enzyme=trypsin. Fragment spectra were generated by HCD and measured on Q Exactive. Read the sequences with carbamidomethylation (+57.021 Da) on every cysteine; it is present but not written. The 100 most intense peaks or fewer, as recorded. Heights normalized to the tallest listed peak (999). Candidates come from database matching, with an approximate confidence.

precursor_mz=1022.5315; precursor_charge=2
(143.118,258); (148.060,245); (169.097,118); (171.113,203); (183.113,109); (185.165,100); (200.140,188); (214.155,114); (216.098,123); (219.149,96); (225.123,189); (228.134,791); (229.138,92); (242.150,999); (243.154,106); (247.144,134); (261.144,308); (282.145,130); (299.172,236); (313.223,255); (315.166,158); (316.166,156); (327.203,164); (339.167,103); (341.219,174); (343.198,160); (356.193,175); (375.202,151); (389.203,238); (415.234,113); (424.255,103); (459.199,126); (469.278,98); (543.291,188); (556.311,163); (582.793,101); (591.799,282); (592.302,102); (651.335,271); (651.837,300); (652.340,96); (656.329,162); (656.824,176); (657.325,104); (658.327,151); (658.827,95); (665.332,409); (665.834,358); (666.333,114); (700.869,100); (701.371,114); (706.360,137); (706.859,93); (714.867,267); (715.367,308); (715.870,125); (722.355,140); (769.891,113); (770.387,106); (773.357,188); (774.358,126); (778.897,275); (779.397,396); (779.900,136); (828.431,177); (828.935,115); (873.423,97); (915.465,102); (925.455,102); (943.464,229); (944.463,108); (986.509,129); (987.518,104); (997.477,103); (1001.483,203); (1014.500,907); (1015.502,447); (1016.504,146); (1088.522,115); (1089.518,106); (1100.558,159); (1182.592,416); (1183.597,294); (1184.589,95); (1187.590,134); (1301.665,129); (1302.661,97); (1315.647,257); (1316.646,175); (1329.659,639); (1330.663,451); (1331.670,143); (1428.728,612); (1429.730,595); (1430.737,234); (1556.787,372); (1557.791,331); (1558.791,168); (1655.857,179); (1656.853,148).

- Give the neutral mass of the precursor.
  The calculation (m/z − 1.00728) × 2 returns 2043.048 Da.

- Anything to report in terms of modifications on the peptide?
  No reportable modification.

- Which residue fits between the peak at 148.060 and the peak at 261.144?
  Subtraction gives 113.084, which matches the residue mass of leucine or isoleucine (L/I) (113.084).

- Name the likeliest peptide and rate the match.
  LQTNVYSHAPAFVQVAGIE
Conf.: firm

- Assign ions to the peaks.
  148.060 -> y1; 261.144 -> y2; 389.203 -> y4; 242.150 -> b2; 343.198 -> b3; 556.311 -> b5; 943.464 -> b8; 1014.500 -> b9; 1182.592 -> b11; 591.799 -> b11^2+; 1329.659 -> b12; 665.332 -> b12^2+; 1428.728 -> b13; 714.867 -> b13^2+; 1556.787 -> b14; 778.897 -> b14^2+; 1655.857 -> b15; 828.431 -> b15^2+; 225.123 -> b2-NH3; 925.455 -> b8-H2O; 997.477 -> b9-NH3; 582.793 -> b11-H2O^2+; 656.329 -> b12-H2O^2+; 656.824 -> b12-NH3^2+; 706.360 -> b13-NH3^2+; 769.891 -> b14-H2O^2+; 214.155 -> a2; 915.465 -> a8; 986.509 -> a9; 1301.665 -> a12; 143.118 -> internal-VA-CO; 169.097 -> internal-AP; 171.113 -> internal-VA; 200.140 -> internal-VQ-CO; 216.098 -> internal-TN; 219.149 -> internal-FV-CO; 228.134 -> internal-VQ; 247.144 -> internal-FV; 299.172 -> internal-QVA; 315.166 -> internal-TNV; 316.166 -> internal-PAF; 327.203 -> internal-VQV; 341.219 -> internal-VAGI; 356.193 -> internal-QVAG; 375.202 -> internal-FVQ; 415.234 -> internal-PAFV; 459.199 -> internal-YSHA; 543.291 -> internal-PAFVQ; 229.138 -> internal-VQ isotope; 243.154 -> b2 isotope; 592.302 -> b11^2+ isotope; 657.325 -> b12-NH3^2+ isotope; 665.834 -> b12^2+ isotope; 666.333 -> b12^2+ 2nd isotope; 706.859 -> b13-NH3^2+ isotope; 715.367 -> b13^2+ isotope; 715.870 -> b13^2+ 2nd isotope; 770.387 -> b14-H2O^2+ isotope; 779.397 -> b14^2+ isotope; 779.900 -> b14^2+ 2nd isotope; 828.935 -> b15^2+ isotope; 944.463 -> b8 isotope; 987.518 -> a9 isotope; 1015.502 -> b9 isotope; 1016.504 -> b9 2nd isotope; 1183.597 -> b11 isotope; 1302.661 -> a12 isotope; 1330.663 -> b12 isotope; 1331.670 -> b12 2nd isotope; 1429.730 -> b13 isotope; 1430.737 -> b13 2nd isotope; 1557.791 -> b14 isotope; 1558.791 -> b14 2nd isotope; 1656.853 -> b15 isotope

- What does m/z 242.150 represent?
  What appears at m/z 242.150 is b2, namely the first 2 residues (LQ), charge 1+.

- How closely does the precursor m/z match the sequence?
  Using the theoretical m/z of 1022.5285, one obtains an error of +2.9 ppm.

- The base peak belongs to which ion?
  m/z 242.150 represents b2, namely the first 2 residues (LQ), charge 1+.

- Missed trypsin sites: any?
  None present.